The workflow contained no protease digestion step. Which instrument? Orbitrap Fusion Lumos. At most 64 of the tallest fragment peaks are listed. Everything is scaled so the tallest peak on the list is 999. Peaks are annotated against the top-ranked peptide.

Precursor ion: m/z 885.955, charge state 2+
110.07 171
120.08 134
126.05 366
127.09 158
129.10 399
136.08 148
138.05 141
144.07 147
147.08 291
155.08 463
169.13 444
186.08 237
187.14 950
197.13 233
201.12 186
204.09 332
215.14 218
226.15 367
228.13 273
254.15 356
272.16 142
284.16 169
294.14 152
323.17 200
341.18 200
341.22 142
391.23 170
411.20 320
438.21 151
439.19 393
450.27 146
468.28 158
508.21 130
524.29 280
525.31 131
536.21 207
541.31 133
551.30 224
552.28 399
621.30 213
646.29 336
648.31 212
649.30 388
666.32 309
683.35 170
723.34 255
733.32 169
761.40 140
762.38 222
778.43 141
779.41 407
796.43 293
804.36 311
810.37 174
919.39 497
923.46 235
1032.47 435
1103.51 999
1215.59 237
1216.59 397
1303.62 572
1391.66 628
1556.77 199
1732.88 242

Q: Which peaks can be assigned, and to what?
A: y1 +Q 147.08, y2 +F 294.14, y5 +HQS 646.29, y7 +AS 804.36, y8 +D 919.39, y9 +I 1032.47, y10 +A 1103.51, y11 +I 1216.59, y12 +S 1303.62, y15 +GPV 1556.77, b2 +TI 215.14, b3 +G 272.16, b5 +PV 468.28, b2-H2O 197.13, b3-H2O 254.15, b5-H2O 450.27, a2 187.14, internal-PVS 284.16, internal-GPVS 341.18, imm H 110.07, imm F 120.08

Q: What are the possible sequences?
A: TIGPVSIAIDASHQSFQ, very high